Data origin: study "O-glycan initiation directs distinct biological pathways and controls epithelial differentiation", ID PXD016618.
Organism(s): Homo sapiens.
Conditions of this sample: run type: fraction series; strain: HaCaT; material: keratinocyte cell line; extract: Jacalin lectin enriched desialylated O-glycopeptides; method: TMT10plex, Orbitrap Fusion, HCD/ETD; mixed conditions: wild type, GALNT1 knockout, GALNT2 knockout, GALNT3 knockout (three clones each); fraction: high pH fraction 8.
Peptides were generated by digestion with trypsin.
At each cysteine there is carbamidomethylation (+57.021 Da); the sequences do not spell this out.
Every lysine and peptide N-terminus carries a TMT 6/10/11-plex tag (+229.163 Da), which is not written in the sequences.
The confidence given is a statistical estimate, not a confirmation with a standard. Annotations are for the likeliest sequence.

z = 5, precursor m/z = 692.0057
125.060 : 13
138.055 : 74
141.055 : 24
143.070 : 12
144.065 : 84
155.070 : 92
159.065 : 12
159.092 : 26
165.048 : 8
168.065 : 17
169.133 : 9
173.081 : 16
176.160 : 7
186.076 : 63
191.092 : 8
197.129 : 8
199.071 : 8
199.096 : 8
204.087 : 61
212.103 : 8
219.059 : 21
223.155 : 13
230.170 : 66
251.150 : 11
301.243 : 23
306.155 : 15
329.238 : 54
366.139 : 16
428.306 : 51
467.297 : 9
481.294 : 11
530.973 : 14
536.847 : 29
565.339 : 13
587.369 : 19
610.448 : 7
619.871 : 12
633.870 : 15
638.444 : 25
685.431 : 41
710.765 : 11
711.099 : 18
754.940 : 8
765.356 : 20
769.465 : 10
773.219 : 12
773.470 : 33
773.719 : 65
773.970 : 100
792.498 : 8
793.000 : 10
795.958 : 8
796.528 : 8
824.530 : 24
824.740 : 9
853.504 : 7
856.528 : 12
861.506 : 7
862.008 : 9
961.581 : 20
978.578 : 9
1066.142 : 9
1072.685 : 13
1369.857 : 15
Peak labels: 1072.685 is y5, 536.847 is y5++, 587.369 is y6++ +T, 1369.857 is y8 +PV, 685.431 is y8++, 792.498 is y10++ +TL, 856.528 is y11++ +Q, 710.765 is y15+++, 329.238 is b1 +V, 428.306 is b2 +V, 638.444 is b4 +PL, 824.530 is b5 +W, 961.581 is b6 +H, 481.294 is b6++, 565.339 is b8++ +PA, 633.870 is b9++ +H, 861.506 is b13++, 795.958 is b12-H2O++, 301.243 is a1, 610.448 is a4, 796.528 is a5, 138.055 is ox HexNAc fragment, 144.065 is ox HexNAc fragment, 168.065 is ox HexNAc-2H2O, 186.076 is ox HexNAc-H2O, 204.087 is ox HexNAc, 366.139 is ox HexHexNAc, 773.470 is Y0++++, 169.133 is int. VP-CO, 197.129 is int. VP, 212.103 is int. PN, 223.155 is int. HL-CO, 251.150 is int. HL, 306.155 is int. HPA, 159.092 is imm(W), 230.170 is cleaved tag, 711.099 is y15+++ 13C, 773.719 is Y0++++ 13C, 773.970 is Y0++++ 13C2, 793.000 is y10++ 13C, 862.008 is b13++ 13C
Ranked matches: {"VVPLWHPAHLQTLPVTPNKQK with O-linked sugar of composition HexNAc1Hex1 (+365.132 Da); the site is not settled": "good, 90%"}